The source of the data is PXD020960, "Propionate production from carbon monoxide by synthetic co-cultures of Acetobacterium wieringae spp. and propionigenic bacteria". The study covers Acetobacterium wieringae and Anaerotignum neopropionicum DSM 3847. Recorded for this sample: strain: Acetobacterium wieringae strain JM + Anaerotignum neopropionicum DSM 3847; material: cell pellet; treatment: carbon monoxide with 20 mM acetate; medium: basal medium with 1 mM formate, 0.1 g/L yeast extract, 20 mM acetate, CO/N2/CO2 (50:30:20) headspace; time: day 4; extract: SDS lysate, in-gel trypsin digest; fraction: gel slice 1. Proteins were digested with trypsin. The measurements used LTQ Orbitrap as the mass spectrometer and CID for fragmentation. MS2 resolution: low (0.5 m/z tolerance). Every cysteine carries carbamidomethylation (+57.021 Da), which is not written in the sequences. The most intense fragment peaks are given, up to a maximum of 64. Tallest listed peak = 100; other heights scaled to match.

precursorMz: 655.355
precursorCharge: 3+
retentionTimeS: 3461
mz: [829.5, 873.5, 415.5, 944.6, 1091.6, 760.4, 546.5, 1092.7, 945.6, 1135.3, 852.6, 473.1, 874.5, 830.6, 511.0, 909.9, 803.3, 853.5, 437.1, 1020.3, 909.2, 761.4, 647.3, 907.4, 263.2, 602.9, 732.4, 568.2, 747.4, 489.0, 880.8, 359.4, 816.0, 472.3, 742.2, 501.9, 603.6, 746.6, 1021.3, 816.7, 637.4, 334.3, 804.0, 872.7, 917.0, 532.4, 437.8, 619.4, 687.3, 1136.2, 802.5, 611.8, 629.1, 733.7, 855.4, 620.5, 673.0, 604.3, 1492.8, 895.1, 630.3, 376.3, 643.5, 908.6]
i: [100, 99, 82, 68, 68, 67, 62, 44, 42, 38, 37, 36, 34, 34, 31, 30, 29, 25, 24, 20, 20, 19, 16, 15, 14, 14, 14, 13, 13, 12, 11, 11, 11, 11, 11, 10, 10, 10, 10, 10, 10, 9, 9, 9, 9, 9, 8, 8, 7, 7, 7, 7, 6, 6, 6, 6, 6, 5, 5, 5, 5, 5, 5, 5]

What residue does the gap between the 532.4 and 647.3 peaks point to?
The residue mass of aspartate (D) is 115.0, which matches the gap of 114.9.

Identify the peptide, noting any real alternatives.
GM(+15.99)EPTDLLFDPLFIVIK
Chance of being right: 99%

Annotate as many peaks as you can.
{"359.4": "y3+", "472.3": "y4+", "619.4": "y5+", "732.4": "y6+", "829.5": "y7+", "415.5": "y7++", "944.6": "y8+", "473.1": "y8++", "1091.6": "y9+", "546.5": "y9++", "602.9": "y10++", "816.0": "y14++", "880.8": "y15++", "334.3": "b3+", "532.4": "b5+", "647.3": "b6+", "760.4": "b7+", "873.5": "b8+", "437.1": "b8++", "1020.3": "b9+", "511.0": "b9++", "1135.3": "b10+", "568.2": "b10++", "1492.8": "b13+", "803.3": "b14++", "852.6": "b15++", "909.9": "b16++", "629.1": "b6-H2O+", "742.2": "b7-H2O+", "855.4": "b8-H2O+", "501.9": "b9-H2O++", "761.4": "b7+ 13C", "830.6": "y7+ 13C", "874.5": "b8+ 13C", "945.6": "y8+ 13C", "1021.3": "b9+ 13C", "1092.7": "y9+ 13C", "1136.2": "b10+ 13C"}

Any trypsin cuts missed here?
None were missed.